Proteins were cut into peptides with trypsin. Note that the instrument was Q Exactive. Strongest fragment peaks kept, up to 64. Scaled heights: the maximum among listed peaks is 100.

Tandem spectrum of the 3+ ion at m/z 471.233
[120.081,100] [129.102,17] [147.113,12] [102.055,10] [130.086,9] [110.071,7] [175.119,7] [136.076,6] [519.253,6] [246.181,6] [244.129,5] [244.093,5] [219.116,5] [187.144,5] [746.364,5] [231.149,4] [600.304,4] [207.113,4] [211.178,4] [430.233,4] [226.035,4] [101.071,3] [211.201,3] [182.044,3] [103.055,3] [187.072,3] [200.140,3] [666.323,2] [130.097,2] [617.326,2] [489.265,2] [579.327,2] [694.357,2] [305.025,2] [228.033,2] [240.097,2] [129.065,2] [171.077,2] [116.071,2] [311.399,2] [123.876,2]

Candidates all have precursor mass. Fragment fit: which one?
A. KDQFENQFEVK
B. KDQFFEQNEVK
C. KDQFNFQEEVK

Chosen: B (KDQFFEQNEVK).

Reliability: high, 99%
Fragment ions:
* 101.071 = imm Q
* 102.055 = imm E
* 120.081 = imm F
* 129.102 = y1-H2O
* 130.086 = y1-NH3
* 147.113 = y1
* 244.093 = internal DQ
* 244.129 = b2
* 246.181 = y2
* 489.265 = y4
* 519.253 = b4
* 600.304 = y5-NH3
* 617.326 = y5
* 666.323 = b5
* 746.364 = y6